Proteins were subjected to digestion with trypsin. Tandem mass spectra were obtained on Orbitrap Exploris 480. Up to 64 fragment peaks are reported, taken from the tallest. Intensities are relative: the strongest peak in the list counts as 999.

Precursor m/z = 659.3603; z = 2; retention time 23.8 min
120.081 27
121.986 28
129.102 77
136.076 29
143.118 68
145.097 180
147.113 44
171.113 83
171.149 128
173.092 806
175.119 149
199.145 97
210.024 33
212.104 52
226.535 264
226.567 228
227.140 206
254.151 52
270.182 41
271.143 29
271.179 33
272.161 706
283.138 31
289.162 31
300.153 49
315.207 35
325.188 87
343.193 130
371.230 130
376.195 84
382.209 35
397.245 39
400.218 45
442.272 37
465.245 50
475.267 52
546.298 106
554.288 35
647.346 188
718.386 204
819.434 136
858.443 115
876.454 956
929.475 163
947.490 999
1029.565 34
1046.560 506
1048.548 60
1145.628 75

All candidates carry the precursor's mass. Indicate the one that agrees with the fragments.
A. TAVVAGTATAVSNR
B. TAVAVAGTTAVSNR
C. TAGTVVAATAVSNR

A (TAVVAGTATAVSNR).

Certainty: 99%
Fragment matches:
143.12  int AV-28
145.10  a2
171.11  int AV
171.15  int VV-28
173.09  b2
175.12  y1
199.15  int VV
254.15  b3-18
270.18  int AVV
272.16  b3
289.16  y2
371.23  b4
376.20  y3
465.25  y10-18^2+
475.27  y4
546.30  y5
647.35  y6
718.39  y7
819.43  y8
858.44  y9-18
876.45  y9
929.48  y10-18
947.49  y10
1029.57  b12
1046.56  y11
1145.63  y12